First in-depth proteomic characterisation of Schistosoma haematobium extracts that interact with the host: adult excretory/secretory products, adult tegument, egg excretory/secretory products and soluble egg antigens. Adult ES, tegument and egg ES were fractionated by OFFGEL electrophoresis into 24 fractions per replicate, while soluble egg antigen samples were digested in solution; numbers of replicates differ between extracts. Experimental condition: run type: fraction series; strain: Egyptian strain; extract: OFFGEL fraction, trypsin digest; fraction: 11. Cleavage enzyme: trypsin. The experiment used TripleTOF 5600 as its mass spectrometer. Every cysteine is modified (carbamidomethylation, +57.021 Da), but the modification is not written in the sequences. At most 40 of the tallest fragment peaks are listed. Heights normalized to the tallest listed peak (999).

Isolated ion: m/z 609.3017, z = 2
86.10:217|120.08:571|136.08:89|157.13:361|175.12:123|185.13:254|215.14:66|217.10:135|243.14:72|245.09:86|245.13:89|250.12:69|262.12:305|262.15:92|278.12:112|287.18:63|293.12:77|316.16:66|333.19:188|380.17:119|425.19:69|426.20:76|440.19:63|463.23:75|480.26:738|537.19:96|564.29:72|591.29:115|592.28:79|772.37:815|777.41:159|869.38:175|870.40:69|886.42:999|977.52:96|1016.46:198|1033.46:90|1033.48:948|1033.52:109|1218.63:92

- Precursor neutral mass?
  Using (m/z − 1.00728) × 2, the mass is 1216.589 Da.

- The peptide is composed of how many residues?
  It has 10 residues.

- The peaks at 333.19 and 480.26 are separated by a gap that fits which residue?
  Gap 147.07: phenylalanine (F), residue mass 147.07.

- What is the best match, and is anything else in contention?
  {"ALFNYEFASR": "99%"}

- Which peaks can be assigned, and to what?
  {"immonium L/I": 86.10, "immonium F": 120.08, "immonium Y": 136.08, "a2": 157.13, "y1": 175.12, "b2": 185.13, "y2-NH3": 245.13, "int NY-CO": 250.12, "int FN": 262.12, "y2": 262.15, "int NY": 278.12, "int YE": 293.12, "y3-NH3": 316.16, "y3": 333.19, "int FNY": 425.19, "int YEF": 440.19, "y4-NH3": 463.23, "y4": 480.26, "b5-H2O": 591.29, "b5-NH3": 592.28, "y6": 772.37, "y7-NH3": 869.38, "y7": 886.42, "y8-NH3": 1016.46, "y8": 1033.48}

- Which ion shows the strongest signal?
  mz=886.42; ion=y7; description=the last 7 residues (NYEFASR), charge 1+